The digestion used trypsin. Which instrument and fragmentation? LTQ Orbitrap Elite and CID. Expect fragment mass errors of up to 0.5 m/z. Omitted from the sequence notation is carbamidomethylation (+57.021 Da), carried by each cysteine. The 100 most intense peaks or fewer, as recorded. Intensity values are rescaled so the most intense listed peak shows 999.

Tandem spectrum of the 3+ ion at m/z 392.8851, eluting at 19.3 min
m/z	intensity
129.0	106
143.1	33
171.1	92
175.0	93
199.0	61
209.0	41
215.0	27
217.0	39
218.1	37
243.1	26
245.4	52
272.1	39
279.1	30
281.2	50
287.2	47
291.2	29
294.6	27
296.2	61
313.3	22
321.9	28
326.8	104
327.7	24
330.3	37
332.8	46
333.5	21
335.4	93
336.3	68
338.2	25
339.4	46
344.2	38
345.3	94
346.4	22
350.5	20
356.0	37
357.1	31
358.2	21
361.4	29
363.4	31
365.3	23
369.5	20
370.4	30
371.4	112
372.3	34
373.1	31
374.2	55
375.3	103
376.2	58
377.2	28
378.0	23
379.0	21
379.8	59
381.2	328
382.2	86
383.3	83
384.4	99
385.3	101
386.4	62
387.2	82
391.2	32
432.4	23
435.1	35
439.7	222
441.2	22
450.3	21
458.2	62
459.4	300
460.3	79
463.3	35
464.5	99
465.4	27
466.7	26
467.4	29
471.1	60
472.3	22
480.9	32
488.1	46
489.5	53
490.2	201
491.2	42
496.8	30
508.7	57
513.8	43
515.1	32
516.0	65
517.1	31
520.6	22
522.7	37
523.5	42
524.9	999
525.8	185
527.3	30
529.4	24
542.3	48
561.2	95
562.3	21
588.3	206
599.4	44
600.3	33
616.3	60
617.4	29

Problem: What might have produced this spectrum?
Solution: KMLDKAVSER
P(correct): 99%

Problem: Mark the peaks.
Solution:
175.0: y1+
490.2: y4+
561.2: y5+
459.4: y8++
524.9: y9++
488.1: b4+
616.3: b5+
345.3: y6++ or a3+
387.2: parent-H2O+++
491.2: y4+ iso1
562.3: y5+ iso1
617.4: b5+ iso1